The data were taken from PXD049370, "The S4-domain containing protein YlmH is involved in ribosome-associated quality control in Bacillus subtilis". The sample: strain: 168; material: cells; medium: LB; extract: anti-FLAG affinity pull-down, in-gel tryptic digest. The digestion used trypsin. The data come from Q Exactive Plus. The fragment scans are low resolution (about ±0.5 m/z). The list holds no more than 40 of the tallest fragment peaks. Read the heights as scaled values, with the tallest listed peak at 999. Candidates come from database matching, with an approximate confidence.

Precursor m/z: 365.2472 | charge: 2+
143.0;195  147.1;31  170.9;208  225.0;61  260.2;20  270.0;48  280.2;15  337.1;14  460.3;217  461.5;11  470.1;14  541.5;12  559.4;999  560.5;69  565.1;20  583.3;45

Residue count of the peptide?
Residues: 7.

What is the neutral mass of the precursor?
Mass (neutral) 728.480 Da, computed as (m/z − 1.00728) × 2.

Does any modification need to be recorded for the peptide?
No, none.

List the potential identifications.
GLVSIIK (99%)

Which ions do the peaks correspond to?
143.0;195[a2]  147.1;31[y1]  170.9;208[b2]  225.0;61[n/a]  260.2;20[y2]  270.0;48[b3]  280.2;15[n/a]  337.1;14[n/a]  460.3;217[y4]  461.5;11[n/a]  470.1;14[n/a]  541.5;12[n/a]  559.4;999[y5]  560.5;69[y5 isotope]  565.1;20[n/a]  583.3;45[b6]